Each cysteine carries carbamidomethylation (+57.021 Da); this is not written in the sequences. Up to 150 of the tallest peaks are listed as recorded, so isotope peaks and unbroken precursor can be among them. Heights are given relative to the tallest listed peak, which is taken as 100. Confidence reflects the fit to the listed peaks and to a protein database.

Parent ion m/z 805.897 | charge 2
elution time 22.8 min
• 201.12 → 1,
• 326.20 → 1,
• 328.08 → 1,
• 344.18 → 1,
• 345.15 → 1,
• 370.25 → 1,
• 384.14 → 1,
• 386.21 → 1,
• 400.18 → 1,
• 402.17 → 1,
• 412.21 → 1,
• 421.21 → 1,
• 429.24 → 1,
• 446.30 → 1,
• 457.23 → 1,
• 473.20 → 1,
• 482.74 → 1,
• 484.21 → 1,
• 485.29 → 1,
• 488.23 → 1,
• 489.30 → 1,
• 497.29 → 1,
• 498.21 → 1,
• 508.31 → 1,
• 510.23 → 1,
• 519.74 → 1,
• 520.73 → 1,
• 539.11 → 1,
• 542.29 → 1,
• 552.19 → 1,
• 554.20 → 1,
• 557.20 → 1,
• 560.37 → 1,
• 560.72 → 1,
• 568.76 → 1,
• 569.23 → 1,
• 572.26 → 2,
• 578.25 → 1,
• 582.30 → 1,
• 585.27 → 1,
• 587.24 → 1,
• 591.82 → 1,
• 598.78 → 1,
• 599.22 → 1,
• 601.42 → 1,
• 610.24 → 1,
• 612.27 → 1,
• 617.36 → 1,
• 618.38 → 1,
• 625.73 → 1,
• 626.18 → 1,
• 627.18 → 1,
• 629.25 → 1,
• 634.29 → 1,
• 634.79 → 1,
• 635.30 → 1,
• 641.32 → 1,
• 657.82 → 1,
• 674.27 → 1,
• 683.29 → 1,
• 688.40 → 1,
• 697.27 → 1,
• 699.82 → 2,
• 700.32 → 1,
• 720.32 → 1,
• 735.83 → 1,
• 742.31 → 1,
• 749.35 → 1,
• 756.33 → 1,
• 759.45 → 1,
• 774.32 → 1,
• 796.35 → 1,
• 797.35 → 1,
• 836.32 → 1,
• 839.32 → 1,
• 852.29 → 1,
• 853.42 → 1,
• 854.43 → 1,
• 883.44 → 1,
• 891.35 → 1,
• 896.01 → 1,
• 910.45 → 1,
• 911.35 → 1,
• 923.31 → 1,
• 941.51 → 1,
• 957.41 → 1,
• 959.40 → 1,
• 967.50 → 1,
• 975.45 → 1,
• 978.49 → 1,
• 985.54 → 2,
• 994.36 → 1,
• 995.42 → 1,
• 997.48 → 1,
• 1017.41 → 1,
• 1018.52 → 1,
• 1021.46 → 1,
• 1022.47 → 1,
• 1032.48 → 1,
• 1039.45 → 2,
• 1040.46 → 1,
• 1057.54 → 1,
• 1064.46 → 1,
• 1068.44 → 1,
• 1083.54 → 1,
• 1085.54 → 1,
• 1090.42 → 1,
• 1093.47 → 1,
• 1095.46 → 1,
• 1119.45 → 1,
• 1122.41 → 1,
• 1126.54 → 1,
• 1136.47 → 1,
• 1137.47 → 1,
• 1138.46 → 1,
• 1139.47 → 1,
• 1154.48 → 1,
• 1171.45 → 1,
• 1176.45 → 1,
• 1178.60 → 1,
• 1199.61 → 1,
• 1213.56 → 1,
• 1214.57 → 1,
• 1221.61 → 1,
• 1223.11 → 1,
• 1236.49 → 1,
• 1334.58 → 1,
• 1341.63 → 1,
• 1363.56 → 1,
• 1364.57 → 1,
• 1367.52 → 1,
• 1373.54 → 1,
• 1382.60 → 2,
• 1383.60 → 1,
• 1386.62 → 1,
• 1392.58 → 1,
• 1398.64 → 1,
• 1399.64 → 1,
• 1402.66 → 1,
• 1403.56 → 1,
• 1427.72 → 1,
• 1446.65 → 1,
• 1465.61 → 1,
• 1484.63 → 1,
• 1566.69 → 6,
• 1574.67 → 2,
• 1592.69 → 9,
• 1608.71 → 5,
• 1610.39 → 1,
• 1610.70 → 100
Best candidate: LVGGASESGANCFTLK (prob. 0.60)
Neutral mass: 1609.779 Da
Peak assignments: 508.31 y4+, 598.78 y11-NH3++, 634.29 y12-NH3++, 699.82 y14++, 700.32 y14++ isotope, 749.35 y15++, 853.42 y7+, 910.45 y8+, 997.48 y9+, 1126.54 y10+, 1213.56 y11+, 1214.57 y11+ isotope, 1334.58 b14-NH3+, 1341.63 y13+, 1398.64 y14+, 1399.64 y14+ isotope, 1446.65 b15-H2O+

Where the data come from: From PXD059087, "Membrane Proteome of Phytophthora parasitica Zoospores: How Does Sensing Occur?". Sample source (organism): Phytophthora nicotianae. Experimental condition: material: zoospore flagella membrane fraction; time: zoospore stage; medium: V8 liquid medium, then 2% water agar for 7 days, zoospores released in water; extract: membrane-enriched (Mem-PER), SDS-PAGE gel band in-gel tryptic digest. The peptides come from proteins digested with trypsin. The data come from timsTOF Pro.